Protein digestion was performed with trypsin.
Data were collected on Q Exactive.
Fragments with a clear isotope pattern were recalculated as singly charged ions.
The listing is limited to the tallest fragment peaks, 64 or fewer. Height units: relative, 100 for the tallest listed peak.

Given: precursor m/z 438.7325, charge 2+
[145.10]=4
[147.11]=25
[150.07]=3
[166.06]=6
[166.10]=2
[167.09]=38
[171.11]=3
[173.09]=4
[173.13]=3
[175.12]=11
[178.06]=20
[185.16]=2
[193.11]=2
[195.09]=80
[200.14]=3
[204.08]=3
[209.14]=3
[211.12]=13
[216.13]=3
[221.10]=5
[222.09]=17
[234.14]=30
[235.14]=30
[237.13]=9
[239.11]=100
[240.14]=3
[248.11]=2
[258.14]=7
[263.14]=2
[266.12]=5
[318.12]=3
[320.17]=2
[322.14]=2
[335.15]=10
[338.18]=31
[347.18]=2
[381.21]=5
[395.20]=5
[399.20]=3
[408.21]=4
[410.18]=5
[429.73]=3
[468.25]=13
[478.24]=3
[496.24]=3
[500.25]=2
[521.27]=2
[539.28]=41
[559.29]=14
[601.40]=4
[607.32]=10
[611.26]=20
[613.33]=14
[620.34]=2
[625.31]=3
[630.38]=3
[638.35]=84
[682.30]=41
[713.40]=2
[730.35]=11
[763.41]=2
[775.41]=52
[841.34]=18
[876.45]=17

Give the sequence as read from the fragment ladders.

A precursor at m/z 438.7325 with charge 2+ means a neutral mass of 875.450 Da.

We read the y series from the C-terminus, starting from water plus a proton (19.018):
y1 147.11: +128.09 = K
y2 234.14: +87.03 = S
y3 381.21: +147.07 = F
y4 468.25: +87.04 = S
y5 539.28: +71.03 = A
y6 638.35: +99.07 = V
y7 775.41: +137.06 = H
Last y ion to MH+: 101.05 = T

From the N-terminus, the b series, with one proton (1.007) as its origin:
b2 239.11: +238.10 = a gap (could be H + T, in either order)
b3 338.18: +99.07 = V
b(n) 730.35: +392.17 = residues left unassigned
MH+ minus water minus the last b ion: 128.10 = K

Answer: the peptide is THVASFSK, with calculated mass 875.450 Da.

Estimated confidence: near certain
Matched peaks: y1 at 147.11; y2 at 234.14; y3 at 381.21; y4 at 468.25; y5 at 539.28; y6 at 638.35; y7 at 775.41; b2 at 239.11; b3 at 338.18; b7 at 730.35; y2-H2O at 216.13; y5-H2O at 521.27; y6-H2O at 620.34; b2-H2O at 221.10; b3-H2O at 320.17; b5-H2O at 478.24; b6-H2O at 625.31; a2 at 211.12; prec-H2O^2+ at 429.73; prec at 876.45; internal VA at 171.11; internal HV-CO at 209.14; internal HV at 237.13; internal VAS at 258.14